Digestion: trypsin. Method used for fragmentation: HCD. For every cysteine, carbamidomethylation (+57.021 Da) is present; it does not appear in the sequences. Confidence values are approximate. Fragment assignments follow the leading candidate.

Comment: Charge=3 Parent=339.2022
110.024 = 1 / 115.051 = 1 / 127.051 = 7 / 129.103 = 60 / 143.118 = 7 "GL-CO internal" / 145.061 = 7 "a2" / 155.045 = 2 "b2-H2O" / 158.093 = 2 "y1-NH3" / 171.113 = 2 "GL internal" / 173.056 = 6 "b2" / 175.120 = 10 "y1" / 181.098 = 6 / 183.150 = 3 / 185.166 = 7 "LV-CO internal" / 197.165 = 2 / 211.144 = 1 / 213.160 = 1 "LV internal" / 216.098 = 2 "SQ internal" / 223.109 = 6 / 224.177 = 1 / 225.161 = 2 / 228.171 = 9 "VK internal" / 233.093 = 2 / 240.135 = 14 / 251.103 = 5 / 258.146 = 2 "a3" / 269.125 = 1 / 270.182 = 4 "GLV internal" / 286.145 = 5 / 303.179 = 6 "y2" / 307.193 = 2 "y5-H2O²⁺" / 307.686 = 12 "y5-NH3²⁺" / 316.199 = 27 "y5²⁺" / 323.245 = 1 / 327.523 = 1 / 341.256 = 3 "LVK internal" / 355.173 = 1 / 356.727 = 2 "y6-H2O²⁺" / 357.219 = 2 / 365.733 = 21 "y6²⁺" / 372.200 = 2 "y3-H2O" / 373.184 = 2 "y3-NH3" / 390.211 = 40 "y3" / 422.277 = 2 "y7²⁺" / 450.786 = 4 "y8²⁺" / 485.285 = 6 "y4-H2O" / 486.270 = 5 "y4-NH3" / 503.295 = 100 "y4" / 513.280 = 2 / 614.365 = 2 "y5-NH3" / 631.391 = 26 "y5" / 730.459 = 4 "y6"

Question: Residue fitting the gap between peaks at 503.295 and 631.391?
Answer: The two peaks differ by 128.096; this matches lysine (K), residue mass 128.095.

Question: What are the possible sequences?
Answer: DGLVKLSQR (prob. 99%)

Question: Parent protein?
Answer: Tyrosine aminotransferase (TAT, P17735), residues 307 to 315.